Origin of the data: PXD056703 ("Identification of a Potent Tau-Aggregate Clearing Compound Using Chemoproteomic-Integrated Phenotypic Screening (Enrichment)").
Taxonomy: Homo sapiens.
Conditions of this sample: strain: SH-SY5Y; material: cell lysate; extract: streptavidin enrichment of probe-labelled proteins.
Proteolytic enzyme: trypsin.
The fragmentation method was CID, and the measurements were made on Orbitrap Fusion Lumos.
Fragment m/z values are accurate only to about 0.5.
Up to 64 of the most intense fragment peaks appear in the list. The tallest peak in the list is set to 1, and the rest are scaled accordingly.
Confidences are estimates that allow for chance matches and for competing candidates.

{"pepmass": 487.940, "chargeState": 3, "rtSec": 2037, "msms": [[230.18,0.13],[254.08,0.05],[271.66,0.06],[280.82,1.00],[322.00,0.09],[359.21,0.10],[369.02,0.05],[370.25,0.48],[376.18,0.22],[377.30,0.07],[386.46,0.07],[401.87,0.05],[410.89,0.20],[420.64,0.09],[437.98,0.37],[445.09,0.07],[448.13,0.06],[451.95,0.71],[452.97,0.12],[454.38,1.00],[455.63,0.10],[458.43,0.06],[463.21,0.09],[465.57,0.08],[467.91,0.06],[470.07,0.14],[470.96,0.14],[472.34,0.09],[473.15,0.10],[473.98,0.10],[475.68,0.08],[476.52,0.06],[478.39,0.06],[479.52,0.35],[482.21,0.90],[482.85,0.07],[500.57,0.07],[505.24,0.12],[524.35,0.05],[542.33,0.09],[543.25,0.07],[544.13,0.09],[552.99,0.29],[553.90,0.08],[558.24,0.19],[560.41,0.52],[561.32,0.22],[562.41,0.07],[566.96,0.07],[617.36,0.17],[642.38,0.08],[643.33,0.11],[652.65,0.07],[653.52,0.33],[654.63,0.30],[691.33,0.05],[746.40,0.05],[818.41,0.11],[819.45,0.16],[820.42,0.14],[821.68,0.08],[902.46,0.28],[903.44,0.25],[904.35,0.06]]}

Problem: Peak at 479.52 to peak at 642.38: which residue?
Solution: Observed 162.86, residue mass 163.06, matched to tyrosine (Y).

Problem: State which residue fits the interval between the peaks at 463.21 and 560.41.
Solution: The observed gap, 97.20, agrees with the residue mass of proline (P), 97.05.

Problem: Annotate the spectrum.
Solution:
mz,ion
254.08,b2
280.82,y3++
322.00,b5++
359.21,y1-NH3
370.25,b6++
376.18,y1
377.30,y1 iso1
410.89,y5++
451.95,b7++
463.21,y2
479.52,b4
482.21,parent-H2O+++
542.33,y3-H2O
544.13,b9++
560.41,y3
561.32,y3 iso1
642.38,b5
653.52,y9++
902.46,b7

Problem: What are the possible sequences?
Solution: RPQPYPYPSK[TMT6plex]
Reliability: 0.99